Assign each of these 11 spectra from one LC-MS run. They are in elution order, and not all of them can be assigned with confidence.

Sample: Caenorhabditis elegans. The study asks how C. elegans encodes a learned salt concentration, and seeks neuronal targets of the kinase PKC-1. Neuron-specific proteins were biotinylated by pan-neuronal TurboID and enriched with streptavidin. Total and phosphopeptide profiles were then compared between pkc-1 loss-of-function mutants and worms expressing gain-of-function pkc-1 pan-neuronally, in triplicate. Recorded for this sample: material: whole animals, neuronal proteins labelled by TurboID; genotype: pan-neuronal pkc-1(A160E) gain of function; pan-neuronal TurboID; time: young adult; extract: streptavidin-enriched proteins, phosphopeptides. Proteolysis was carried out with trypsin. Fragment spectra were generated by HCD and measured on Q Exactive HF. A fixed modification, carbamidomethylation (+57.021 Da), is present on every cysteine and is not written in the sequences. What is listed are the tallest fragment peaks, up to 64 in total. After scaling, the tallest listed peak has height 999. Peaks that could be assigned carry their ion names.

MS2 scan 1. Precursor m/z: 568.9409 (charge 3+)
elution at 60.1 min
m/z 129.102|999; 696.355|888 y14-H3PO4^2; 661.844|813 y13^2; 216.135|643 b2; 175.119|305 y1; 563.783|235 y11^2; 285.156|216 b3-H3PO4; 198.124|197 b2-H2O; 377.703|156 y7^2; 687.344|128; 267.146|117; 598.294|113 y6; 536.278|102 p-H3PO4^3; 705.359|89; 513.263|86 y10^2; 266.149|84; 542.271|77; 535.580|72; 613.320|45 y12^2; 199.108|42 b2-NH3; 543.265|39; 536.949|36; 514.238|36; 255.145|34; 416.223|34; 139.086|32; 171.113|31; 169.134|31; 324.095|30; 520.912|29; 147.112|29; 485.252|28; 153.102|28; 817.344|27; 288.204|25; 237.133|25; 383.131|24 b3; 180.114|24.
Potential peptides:
#1 SKS[+79.9663]PVTGVDRPPGGDR, probability 95%
PTMs: phosphorylation on S3 | Precursor error: +1.0 ppm | Taxon: Caenorhabditis elegans

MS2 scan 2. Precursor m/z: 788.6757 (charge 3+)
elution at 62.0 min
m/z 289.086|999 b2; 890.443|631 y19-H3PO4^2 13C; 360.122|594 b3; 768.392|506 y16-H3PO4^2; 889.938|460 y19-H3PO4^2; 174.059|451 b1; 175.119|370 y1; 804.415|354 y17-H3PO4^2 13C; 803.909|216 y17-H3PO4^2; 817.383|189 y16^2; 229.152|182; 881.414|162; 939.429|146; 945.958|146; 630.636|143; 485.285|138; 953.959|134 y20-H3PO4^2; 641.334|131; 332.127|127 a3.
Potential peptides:
#1 [+42.0106]-MDAQGDAGAQGGSQGGPRPS[+79.9663]NKR, probability 45%
#2 [+42.0106]-MDAQGDAGAQGGS[+79.9663]QGGPRPSNKR, probability 45%
Taxon: Caenorhabditis elegans

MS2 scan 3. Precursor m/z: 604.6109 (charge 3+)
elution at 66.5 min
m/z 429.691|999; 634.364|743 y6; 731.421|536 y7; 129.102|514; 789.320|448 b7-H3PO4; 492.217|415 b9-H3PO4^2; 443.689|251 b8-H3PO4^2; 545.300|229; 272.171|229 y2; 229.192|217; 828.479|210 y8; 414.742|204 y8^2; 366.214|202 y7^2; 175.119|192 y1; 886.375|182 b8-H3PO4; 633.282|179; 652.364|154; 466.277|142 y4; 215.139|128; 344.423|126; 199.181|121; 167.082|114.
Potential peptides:
#1 SREESMS[+79.9663]PPPPAPPPR, probability 55%
#2 S[+79.9663]REESMSPPPPAPPPR, probability 20%
#3 SREES[+79.9663]MSPPPPAPPPR, probability 15%
Taxon: Caenorhabditis elegans

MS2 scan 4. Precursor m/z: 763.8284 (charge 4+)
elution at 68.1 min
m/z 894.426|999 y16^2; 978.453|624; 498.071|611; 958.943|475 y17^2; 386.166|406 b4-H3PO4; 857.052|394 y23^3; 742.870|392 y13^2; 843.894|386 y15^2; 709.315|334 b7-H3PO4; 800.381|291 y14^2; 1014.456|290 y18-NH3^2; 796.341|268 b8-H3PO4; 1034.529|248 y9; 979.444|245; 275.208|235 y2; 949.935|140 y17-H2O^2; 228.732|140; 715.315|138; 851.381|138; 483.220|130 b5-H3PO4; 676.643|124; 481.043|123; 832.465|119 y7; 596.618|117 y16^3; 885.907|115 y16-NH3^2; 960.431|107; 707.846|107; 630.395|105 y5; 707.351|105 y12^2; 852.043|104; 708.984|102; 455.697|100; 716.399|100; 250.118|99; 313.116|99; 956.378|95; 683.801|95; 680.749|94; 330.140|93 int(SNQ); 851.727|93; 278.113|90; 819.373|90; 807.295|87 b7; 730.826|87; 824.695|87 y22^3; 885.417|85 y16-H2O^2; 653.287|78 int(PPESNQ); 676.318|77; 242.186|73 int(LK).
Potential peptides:
#1 TSQS[+79.9663]PPESNQETSDAHNQSDAMNQLKK, probability 80%
#2 TS[+79.9663]QSPPESNQETSDAHNQSDAMNQLKK, probability 10%
#3 T[+79.9663]SQSPPESNQETSDAHNQSDAMNQLKK, probability 5%
Taxon: Caenorhabditis elegans

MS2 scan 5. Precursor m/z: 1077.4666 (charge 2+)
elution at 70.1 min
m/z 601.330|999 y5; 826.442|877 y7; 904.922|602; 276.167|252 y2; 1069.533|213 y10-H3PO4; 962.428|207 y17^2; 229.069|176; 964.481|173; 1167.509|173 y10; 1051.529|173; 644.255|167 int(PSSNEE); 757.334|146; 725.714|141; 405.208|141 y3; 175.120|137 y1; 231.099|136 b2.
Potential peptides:
#1 TEPSSNEELSSS[+79.9663]PQPVETR, probability 75%
#2 TEPSSNEELS[+79.9663]SSPQPVETR, probability 10%
#3 TEPSSNEELSS[+79.9663]SPQPVETR, probability 5%
Taxon: Caenorhabditis elegans

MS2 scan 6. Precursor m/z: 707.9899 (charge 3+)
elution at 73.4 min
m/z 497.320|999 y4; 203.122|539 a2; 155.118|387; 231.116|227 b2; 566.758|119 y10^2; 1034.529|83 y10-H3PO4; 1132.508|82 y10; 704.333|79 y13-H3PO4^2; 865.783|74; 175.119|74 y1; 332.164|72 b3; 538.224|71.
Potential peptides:
#1 VMTATIDEEPNEGGT[+79.9663]PPKR, probability 90%
PTMs: phosphorylation on T15 | Precursor error: +1.4 ppm | Taxon: Caenorhabditis elegans

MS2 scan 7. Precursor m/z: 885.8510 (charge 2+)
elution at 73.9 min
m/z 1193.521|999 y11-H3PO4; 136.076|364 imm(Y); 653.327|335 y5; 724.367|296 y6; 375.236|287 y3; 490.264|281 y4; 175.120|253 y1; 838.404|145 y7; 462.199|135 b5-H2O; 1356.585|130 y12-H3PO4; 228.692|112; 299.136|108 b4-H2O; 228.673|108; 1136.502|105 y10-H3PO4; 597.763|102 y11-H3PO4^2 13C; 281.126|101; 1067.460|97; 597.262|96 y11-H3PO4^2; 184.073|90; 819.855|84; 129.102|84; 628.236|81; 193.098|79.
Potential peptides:
#1 GTTGYGS[+79.9663]DNNAYDTVR, probability 99%
PTMs: phosphorylation on S7 | Precursor error: -1.1 ppm | Taxon: Caenorhabditis elegans

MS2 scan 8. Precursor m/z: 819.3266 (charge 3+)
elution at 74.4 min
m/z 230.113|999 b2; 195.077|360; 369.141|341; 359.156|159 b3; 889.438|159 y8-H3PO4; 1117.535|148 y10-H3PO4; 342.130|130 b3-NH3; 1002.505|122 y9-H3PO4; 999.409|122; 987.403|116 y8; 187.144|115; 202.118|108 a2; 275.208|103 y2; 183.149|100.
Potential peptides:
#1 TQETELT[+79.9663]DNEDIS[+79.9663]EDSDVKK, probability 30%
#2 TQETELT[+79.9663]DNEDISEDS[+79.9663]DVKK, probability 30%
#3 TQET[+79.9663]ELTDNEDIS[+79.9663]EDSDVKK, probability 15%
#4 TQET[+79.9663]ELTDNEDISEDS[+79.9663]DVKK, probability 15%
Taxon: Caenorhabditis elegans

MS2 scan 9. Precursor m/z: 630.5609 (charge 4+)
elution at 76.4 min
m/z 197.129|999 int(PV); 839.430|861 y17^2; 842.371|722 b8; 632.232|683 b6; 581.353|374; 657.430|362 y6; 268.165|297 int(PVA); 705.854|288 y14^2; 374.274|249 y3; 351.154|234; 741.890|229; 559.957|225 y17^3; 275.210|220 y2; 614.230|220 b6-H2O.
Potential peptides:
#1 DGPNM[+15.9949]TPLPVATAGGGDKS[+79.9663]PSVVKK, probability 75%
#2 DGPNM[+15.9949]TPLPVAT[+79.9663]AGGGDKSPSVVKK, probability 15%
Taxon: Caenorhabditis elegans

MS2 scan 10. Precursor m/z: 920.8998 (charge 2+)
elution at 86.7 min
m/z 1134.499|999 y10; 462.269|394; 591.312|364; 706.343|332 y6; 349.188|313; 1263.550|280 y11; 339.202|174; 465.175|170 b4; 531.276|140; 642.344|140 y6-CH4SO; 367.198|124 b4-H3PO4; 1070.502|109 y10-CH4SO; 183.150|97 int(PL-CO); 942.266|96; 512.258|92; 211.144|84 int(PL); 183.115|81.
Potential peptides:
#1 SS[+79.9663]PLLEPSEDPVM[+15.9949]ESK, probability 70%
#2 S[+79.9663]SPLLEPSEDPVM[+15.9949]ESK, probability 20%
Taxon: Caenorhabditis elegans

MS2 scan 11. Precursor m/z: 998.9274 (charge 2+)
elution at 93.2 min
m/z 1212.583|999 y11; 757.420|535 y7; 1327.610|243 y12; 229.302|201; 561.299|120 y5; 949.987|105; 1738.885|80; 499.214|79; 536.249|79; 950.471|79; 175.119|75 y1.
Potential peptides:
#1 TS[+79.9663]SNSLDPNEDPVSGLER, probability 25%
#2 TSS[+79.9663]NSLDPNEDPVSGLER, probability 25%
#3 TSSNS[+79.9663]LDPNEDPVSGLER, probability 25%
#4 T[+79.9663]SSNSLDPNEDPVSGLER, probability 10%
Taxon: Caenorhabditis elegans